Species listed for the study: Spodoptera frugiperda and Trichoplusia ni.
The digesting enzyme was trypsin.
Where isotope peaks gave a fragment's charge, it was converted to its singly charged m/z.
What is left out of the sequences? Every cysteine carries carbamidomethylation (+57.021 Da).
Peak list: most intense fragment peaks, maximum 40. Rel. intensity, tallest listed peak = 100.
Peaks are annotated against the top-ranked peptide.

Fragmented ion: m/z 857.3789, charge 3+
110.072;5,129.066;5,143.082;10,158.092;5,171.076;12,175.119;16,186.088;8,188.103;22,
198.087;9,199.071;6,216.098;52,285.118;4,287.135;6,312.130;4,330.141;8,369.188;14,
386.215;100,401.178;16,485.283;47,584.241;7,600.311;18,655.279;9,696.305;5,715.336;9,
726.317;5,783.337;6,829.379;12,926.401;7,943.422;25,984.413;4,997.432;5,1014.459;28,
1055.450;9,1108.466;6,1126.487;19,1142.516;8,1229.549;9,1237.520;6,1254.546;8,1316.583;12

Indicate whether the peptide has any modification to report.
No modification to report.

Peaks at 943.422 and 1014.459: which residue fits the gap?
The difference is 71.037, which corresponds to alanine (A), residue mass 71.037.

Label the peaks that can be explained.
175.119 = y1 +R; 386.215 = y3 +PN; 485.283 = y4 +V; 600.311 = y5 +D; 715.336 = y6 +D; 829.379 = y7 +N; 943.422 = y8 +N; 1014.459 = y9 +A; 1142.516 = y10 +Q; 1229.549 = y11 +S; 1316.583 = y12 +S; 216.098 = b2 +NT; 330.141 = b3 +N; 401.178 = b4 +A; 984.413 = b10; 1055.450 = b11 +A; 1126.487 = b12 +A; 1254.546 = b13 +Q; 158.092 = y1-17; 369.188 = y3-17; 926.401 = y8-17; 997.432 = y9-17; 198.087 = b2-18; 199.071 = b2-17; 312.130 = b3-18; 1237.520 = b13-17; 188.103 = a2; 143.082 = int. AA; 186.088 = int. NA; 287.135 = int. TNA; 110.072 = immonium H

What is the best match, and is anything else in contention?
1) NTNAASSSHNAAQSSQANNDDVPNR | 0.99

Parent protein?
Pericentriolar material 1 protein isoform X1 (LOC118263569, A0A9R0EFY6, Spodoptera frugiperda), residues 1288 to 1312 (shared; other genes: 1).

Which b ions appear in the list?
b2, b3, b4, b10, b11, b12 and b13.

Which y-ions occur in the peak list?
y1, y3, y4, y5, y6, y7, y8, y9, y10, y11 and y12.